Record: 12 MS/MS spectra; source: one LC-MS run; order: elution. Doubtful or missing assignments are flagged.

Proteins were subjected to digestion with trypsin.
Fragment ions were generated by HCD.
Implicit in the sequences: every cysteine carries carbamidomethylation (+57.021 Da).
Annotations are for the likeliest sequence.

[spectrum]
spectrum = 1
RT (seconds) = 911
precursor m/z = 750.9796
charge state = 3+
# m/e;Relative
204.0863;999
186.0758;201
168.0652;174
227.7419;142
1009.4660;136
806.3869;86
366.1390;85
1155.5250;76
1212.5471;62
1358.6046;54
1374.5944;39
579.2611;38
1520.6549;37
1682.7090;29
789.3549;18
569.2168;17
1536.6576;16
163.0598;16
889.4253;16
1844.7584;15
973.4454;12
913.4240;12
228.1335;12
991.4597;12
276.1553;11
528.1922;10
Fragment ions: 276.1553 -> y2 +EK; 579.2611 -> y5 +SSE; 228.1335 -> b2 +NI; 168.0652 -> oxonium HexNAc-2H2O; 186.0758 -> oxonium HexNAc-H2O; 204.0863 -> oxonium HexNAc; 366.1390 -> oxonium HexHexNAc; 528.1922 -> oxonium Hex2HexNAc; 806.3869 -> Y0; 1009.4660 -> Y1; 1155.5250 -> Y1+Fuc; 1212.5471 -> Y2; 1358.6046 -> Y2+Fuc; 1374.5944 -> Y3; 1536.6576 -> Y4
Peptide matches: {"N[+1444.5339]ISSEEK": 0.90}
Calculated mass: 2249.9156 Da | Bonds covered: 2 of 6

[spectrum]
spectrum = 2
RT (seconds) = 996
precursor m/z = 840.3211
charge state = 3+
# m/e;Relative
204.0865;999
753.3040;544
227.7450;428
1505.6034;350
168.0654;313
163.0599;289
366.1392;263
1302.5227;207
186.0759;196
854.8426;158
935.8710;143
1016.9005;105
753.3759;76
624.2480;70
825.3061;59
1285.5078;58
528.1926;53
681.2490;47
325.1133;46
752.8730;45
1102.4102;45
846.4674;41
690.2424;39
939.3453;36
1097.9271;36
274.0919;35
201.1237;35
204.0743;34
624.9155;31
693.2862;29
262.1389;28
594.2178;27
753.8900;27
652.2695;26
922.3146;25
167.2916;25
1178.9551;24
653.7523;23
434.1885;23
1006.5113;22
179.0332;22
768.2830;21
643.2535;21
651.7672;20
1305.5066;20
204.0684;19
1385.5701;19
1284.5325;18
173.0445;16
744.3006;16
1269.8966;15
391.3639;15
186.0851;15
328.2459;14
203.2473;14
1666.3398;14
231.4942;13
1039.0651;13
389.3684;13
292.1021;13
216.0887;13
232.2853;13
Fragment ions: 262.1389 -> y2 +DK; 434.1885 -> y4 +GD; 594.2178 -> y5 +C; 681.2490 -> y6 +S; 768.2830 -> y7 +S; 825.3061 -> y8 +G; 939.3453 -> y9 +N; 1102.4102 -> y10 +Y; 201.1237 -> b2 +VT; 922.3146 -> y9-17; 168.0654 -> oxonium HexNAc-2H2O; 186.0759 -> oxonium HexNAc-H2O; 204.0865 -> oxonium HexNAc; 366.1392 -> oxonium HexHexNAc; 528.1926 -> oxonium Hex2HexNAc; 624.2480 -> Y3^3+; 651.7672 -> Y0^2+; 753.3040 -> Y1^2+; 854.8426 -> Y2^2+; 935.8710 -> Y3^2+; 1016.9005 -> Y4^2+; 1097.9271 -> Y5^2+; 1302.5227 -> Y0; 1505.6034 -> Y1; 652.2695 -> Y0^2+ isotope
Peptide matches: {"VTYNGSSCGDDK with an N-glycan of about 1216 Da, composition not settled": 0.90}

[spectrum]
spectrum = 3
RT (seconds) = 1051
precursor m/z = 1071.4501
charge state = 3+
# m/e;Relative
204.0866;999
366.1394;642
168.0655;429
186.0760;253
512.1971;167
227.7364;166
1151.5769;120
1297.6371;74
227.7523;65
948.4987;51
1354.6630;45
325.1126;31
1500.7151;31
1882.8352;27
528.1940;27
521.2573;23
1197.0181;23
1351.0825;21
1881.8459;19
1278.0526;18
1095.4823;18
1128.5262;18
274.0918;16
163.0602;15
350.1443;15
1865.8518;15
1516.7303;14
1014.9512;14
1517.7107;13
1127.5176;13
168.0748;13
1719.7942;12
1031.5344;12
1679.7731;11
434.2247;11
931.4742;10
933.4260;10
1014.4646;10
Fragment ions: 434.2247 -> y4; 521.2573 -> y5 +S; 168.0655 -> oxonium HexNAc-2H2O; 186.0760 -> oxonium HexNAc-H2O; 204.0866 -> oxonium HexNAc; 366.1394 -> oxonium HexHexNAc; 512.1971 -> oxonium HexHexNAcFuc; 528.1940 -> oxonium Hex2HexNAc; 948.4987 -> Y0; 1151.5769 -> Y1; 1297.6371 -> Y1+Fuc; 1354.6630 -> Y2; 1500.7151 -> Y2+Fuc; 1516.7303 -> Y3
Peptide matches: {"ITNVSDATK with an N-glycan of about 2264 Da, composition not settled": 0.90}

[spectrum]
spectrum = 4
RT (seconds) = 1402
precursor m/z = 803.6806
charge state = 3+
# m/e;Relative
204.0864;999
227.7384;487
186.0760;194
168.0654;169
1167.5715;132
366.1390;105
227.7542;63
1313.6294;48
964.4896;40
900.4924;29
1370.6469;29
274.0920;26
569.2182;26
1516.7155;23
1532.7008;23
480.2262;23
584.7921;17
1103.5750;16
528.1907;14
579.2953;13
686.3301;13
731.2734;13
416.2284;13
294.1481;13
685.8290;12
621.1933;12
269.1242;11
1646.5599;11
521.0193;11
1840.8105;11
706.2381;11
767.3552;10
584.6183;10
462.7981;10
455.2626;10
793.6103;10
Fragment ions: 294.1481 -> y2 +M[+15.9949]K; 480.2262 -> y3 +W; 579.2953 -> y4 +V; 416.2284 -> y3-64; 269.1242 -> b3-18; 168.0654 -> oxonium HexNAc-2H2O; 186.0760 -> oxonium HexNAc-H2O; 204.0864 -> oxonium HexNAc; 366.1390 -> oxonium HexHexNAc; 528.1907 -> oxonium Hex2HexNAc; 685.8290 -> Y2^2+; 964.4896 -> Y0; 1167.5715 -> Y1; 1313.6294 -> Y1+Fuc; 1370.6469 -> Y2; 1516.7155 -> Y2+Fuc; 1532.7008 -> Y3; 686.3301 -> Y2^2+ isotope
Peptide matches: {"N[+1444.5339]ATVVWM[+15.9949]K": 0.90}
Calculated mass: 2408.0187 Da | Bonds covered: 3 of 7

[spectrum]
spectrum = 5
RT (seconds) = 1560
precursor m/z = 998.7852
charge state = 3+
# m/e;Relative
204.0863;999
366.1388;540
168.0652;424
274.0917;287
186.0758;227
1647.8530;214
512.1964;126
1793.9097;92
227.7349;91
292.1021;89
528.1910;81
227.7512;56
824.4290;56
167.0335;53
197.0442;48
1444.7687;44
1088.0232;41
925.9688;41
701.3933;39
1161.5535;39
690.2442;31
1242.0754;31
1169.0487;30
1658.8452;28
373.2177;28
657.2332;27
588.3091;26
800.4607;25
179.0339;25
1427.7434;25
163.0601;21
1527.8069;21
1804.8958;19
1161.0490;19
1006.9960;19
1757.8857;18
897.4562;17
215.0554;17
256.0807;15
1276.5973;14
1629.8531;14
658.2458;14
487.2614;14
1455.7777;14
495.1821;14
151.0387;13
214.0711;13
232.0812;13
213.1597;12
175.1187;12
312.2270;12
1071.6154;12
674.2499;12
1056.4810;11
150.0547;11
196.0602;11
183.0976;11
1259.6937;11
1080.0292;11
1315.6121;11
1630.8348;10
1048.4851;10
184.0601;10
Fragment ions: 175.1187 -> y1 +R; 373.2177 -> y3 +PT; 487.2614 -> y4 +N; 588.3091 -> y5 +T; 701.3933 -> y6 +I; 800.4607 -> y7 +V; 1071.6154 -> y10 +GTL; 1259.6937 -> y12 +ST; 168.0652 -> oxonium HexNAc-2H2O; 186.0758 -> oxonium HexNAc-H2O; 204.0863 -> oxonium HexNAc; 366.1388 -> oxonium HexHexNAc; 512.1964 -> oxonium HexHexNAcFuc; 528.1910 -> oxonium Hex2HexNAc; 824.4290 -> Y1^2+; 897.4562 -> Y1+Fuc^2+; 925.9688 -> Y2^2+; 1006.9960 -> Y3^2+; 1088.0232 -> Y4^2+; 1169.0487 -> Y5^2+; 1444.7687 -> Y0; 1647.8530 -> Y1; 1793.9097 -> Y1+Fuc; 213.1597 -> int LV
Peptide matches: {"ANSTGTLVITNPTR with an N-glycan of about 1550 Da, composition not settled": 0.90}

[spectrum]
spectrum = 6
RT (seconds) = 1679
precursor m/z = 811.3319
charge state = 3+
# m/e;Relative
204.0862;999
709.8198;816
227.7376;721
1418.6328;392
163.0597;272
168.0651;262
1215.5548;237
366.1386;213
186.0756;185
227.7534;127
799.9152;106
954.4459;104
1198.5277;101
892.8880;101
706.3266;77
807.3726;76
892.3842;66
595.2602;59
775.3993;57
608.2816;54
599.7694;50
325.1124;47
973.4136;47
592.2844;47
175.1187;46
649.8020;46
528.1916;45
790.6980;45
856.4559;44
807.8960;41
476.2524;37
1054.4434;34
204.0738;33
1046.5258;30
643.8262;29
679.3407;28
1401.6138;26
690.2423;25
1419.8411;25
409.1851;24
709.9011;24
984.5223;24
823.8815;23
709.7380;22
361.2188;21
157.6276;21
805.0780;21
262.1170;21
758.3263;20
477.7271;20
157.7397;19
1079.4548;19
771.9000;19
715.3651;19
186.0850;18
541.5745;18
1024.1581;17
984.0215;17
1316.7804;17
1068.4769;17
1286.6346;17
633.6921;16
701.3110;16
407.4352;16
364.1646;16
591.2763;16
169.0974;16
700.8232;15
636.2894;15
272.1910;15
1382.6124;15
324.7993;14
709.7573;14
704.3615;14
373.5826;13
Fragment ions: 175.1187 -> y1 +R; 361.2188 -> y3 +SV; 592.2844 -> y5 +CA; 706.3266 -> y6 +N; 807.3726 -> y7 +T; 954.4459 -> y8 +F; 477.7271 -> y8^2+; 1068.4769 -> y9 +N; 262.1170 -> b2 +FN; 409.1851 -> b3 +F; 168.0651 -> oxonium HexNAc-2H2O; 186.0756 -> oxonium HexNAc-H2O; 204.0862 -> oxonium HexNAc; 366.1386 -> oxonium HexHexNAc; 528.1916 -> oxonium Hex2HexNAc; 595.2602 -> Y3^3+; 608.2816 -> Y0^2+; 709.8198 -> Y1^2+; 892.3842 -> Y3^2+; 973.4136 -> Y4^2+; 1054.4434 -> Y5^2+; 1215.5548 -> Y0; 1418.6328 -> Y1; 892.8880 -> Y3^2+ isotope
Peptide matches: {"FN[+1216.4229]FTNCASVR": 0.90}
Calculated mass: 2430.9731 Da | Bonds covered: 7 of 9

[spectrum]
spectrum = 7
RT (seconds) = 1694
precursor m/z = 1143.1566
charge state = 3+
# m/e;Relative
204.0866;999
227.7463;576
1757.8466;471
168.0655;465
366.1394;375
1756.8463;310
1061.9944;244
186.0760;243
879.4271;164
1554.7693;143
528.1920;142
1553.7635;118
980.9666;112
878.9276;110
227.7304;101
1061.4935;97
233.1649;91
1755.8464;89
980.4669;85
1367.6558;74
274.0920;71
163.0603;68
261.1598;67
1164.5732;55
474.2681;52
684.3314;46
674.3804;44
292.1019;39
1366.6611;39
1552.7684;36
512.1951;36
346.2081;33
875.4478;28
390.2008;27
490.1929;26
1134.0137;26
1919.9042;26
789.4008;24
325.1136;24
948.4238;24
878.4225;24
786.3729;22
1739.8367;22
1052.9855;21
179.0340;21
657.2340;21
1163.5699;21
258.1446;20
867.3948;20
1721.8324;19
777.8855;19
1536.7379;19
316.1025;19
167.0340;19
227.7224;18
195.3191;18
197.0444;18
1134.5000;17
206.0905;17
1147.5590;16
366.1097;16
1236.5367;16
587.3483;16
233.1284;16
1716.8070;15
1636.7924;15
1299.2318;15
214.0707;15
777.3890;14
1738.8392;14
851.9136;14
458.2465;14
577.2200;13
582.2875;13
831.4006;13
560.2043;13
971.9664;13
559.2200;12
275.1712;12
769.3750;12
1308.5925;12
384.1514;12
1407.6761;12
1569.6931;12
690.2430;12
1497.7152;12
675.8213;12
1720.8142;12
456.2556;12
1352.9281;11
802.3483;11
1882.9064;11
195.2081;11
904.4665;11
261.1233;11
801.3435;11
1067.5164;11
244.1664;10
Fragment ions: 275.1712 -> y2 +QK; 346.2081 -> y3 +A; 474.2681 -> y4 +Q; 587.3483 -> y5 +I; 674.3804 -> y6 +S; 789.4008 -> y7 +D; 1163.5699 -> y10 +PYN; 582.2875 -> y10^2+; 261.1598 -> b2 +FL; 390.2008 -> b3 +E; 258.1446 -> y2-17; 456.2556 -> y4-18; 1061.4935 -> b9-18; 233.1649 -> a2; 168.0655 -> oxonium HexNAc-2H2O; 186.0760 -> oxonium HexNAc-H2O; 204.0866 -> oxonium HexNAc; 366.1394 -> oxonium HexHexNAc; 512.1951 -> oxonium HexHexNAcFuc; 528.1920 -> oxonium Hex2HexNAc; 878.4225 -> Y1^2+; 1052.9855 -> Y2+Fuc^2+; 1552.7684 -> Y0; 1755.8464 -> Y1; 233.1284 -> int PY-28; 261.1233 -> int PY; 490.1929 -> int PYND
Peptide matches: {"FLEPYNDSIQAQK with an N-glycan of about 1874 Da, composition not settled, taking the precursor as the M+1 isotope peak": 0.90}

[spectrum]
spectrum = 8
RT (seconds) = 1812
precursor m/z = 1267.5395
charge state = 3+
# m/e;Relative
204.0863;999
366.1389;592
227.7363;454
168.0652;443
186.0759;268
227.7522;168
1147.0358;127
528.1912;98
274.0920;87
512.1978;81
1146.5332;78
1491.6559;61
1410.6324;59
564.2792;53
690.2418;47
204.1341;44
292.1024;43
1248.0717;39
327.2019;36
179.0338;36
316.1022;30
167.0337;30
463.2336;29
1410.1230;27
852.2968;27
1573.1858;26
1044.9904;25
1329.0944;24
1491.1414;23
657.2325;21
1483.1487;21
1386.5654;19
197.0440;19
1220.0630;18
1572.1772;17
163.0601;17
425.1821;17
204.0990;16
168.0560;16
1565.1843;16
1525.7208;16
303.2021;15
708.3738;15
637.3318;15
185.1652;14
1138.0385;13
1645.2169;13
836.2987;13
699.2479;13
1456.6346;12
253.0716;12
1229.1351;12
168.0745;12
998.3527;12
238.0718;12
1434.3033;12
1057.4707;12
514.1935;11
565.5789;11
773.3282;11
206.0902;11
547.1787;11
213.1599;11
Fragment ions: 204.1341 -> y2 +GK; 303.2021 -> y3 +V; 463.2336 -> y4 +C; 564.2792 -> y5 +T; 213.1599 -> b2 +VI; 327.2019 -> b3 +N; 637.3318 -> b5 +FY; 708.3738 -> b6 +A; 1525.7208 -> b14; 185.1652 -> a2; 168.0652 -> oxonium HexNAc-2H2O; 186.0759 -> oxonium HexNAc-H2O; 204.0863 -> oxonium HexNAc; 366.1389 -> oxonium HexHexNAc; 512.1978 -> oxonium HexHexNAcFuc; 528.1912 -> oxonium Hex2HexNAc; 1044.9904 -> Y0^2+; 1146.5332 -> Y1^2+; 1248.0717 -> Y2^2+; 1329.0944 -> Y3^2+; 1410.1230 -> Y4^2+; 1491.1414 -> Y5^2+; 425.1821 -> int NFY; 1147.0358 -> Y1^2+ isotope; 1410.6324 -> Y4^2+ isotope; 1491.6559 -> Y5^2+ isotope
Peptide matches: {"VINFYAGANQSM[+15.9949]NVTCVGK plus an N-glycan near 1712 Da; its composition is open": 0.90}

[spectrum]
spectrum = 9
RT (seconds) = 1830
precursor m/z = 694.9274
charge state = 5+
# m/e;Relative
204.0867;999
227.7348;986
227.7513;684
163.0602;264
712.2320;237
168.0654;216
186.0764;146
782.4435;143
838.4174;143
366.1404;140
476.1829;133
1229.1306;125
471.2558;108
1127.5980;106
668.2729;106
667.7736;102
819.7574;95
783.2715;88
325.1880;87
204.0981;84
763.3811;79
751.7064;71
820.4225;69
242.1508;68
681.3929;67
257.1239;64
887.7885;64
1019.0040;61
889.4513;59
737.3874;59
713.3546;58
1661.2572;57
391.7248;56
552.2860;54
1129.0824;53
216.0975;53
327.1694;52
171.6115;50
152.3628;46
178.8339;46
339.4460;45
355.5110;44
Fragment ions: 763.3811 -> y6; 471.2558 -> b4; 681.3929 -> b6 +PL; 782.4435 -> b7 +T; 325.1880 -> b3-18; 168.0654 -> oxonium HexNAc-2H2O; 186.0764 -> oxonium HexNAc-H2O; 204.0867 -> oxonium HexNAc; 366.1404 -> oxonium HexHexNAc; 819.7574 -> Y1^3+; 1127.5980 -> Y0^2+; 1229.1306 -> Y1^2+
Peptide matches: {"ITQQPLTPASQVN[+1216.4229]LTCQVQK": 0.90}
Calculated mass: 3469.6016 Da | Bonds covered: 4 of 19

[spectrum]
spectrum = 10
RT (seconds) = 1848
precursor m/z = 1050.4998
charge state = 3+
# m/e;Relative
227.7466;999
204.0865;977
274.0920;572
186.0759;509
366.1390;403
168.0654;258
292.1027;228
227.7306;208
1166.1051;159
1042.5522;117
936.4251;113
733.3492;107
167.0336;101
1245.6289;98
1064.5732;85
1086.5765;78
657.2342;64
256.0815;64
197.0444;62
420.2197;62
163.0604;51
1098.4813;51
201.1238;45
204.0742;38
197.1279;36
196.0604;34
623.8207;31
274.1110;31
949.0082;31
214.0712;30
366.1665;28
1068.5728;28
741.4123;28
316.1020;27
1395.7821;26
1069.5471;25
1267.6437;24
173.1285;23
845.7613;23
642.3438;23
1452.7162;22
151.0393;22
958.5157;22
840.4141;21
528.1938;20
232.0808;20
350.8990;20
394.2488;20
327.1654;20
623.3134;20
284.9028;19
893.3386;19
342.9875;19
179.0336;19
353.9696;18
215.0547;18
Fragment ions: none made
Peptide matches: no confident match

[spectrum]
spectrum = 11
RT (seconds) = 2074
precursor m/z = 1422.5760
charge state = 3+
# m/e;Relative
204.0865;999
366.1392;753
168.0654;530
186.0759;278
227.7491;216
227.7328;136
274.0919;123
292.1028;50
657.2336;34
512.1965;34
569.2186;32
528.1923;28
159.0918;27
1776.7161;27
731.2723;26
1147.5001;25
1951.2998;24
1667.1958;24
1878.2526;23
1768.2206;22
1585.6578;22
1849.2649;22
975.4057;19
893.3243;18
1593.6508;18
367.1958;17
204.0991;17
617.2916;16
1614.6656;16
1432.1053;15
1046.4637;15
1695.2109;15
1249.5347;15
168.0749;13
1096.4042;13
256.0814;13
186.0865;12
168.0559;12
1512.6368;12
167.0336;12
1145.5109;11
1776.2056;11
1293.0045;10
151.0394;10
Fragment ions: none made
Peptide matches: none found

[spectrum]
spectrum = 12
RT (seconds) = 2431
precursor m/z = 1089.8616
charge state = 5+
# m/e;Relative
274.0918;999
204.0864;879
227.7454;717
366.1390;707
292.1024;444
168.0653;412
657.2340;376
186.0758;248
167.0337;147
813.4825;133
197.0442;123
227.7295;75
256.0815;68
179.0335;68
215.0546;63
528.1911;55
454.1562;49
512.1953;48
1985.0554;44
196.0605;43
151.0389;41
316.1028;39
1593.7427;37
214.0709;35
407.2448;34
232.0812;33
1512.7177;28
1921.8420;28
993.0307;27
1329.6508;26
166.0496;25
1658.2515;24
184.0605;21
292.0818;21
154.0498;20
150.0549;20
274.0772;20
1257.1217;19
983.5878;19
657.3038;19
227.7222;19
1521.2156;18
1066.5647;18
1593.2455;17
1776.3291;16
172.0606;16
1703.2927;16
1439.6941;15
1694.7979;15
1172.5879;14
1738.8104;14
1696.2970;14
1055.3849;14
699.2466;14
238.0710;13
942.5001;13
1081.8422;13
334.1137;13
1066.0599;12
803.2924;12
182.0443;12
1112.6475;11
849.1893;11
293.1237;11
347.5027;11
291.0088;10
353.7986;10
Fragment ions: none made
Peptide matches: unidentified